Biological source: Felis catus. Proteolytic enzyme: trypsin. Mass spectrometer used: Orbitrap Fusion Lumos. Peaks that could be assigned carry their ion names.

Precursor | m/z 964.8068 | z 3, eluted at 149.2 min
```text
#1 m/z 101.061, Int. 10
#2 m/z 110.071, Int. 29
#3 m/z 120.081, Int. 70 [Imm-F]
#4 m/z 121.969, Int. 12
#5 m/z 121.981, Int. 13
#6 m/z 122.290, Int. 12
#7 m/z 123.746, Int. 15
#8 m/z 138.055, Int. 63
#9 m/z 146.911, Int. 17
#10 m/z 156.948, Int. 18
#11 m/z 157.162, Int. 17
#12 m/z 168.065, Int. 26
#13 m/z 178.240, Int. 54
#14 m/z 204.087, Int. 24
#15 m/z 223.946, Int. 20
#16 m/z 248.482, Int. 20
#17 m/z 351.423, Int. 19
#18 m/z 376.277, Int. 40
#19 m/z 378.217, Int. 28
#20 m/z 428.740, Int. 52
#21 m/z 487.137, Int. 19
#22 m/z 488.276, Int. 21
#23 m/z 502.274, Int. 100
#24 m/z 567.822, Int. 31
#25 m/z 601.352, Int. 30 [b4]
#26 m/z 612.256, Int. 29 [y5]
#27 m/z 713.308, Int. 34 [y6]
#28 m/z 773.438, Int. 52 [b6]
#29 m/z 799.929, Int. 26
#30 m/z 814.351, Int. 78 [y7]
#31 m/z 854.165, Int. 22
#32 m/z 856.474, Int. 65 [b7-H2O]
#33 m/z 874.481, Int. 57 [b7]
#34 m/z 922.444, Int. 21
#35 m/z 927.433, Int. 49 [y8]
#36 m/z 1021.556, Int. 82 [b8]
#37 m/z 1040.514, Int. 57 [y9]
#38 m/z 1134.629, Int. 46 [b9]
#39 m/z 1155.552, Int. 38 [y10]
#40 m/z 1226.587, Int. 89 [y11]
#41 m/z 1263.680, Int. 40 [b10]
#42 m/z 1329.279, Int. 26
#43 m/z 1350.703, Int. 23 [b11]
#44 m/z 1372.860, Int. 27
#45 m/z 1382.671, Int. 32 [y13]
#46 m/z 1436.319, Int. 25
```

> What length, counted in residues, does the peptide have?
The peptide is 25 residues long.

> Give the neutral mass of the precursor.
The expression (m/z − 1.00728) × 3 evaluates to 2891.399 Da.

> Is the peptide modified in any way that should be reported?
Yes. Reportable: a TMT 6/10/11-plex tag on the N-terminus, carbamidomethylation on C12 and carbamidomethylation on C21.

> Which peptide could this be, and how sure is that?
[TMT6plex]-GQVSTATFLESC[Carbamidomethyl]GVADLITTC[Carbamidomethyl]YGGR - 99%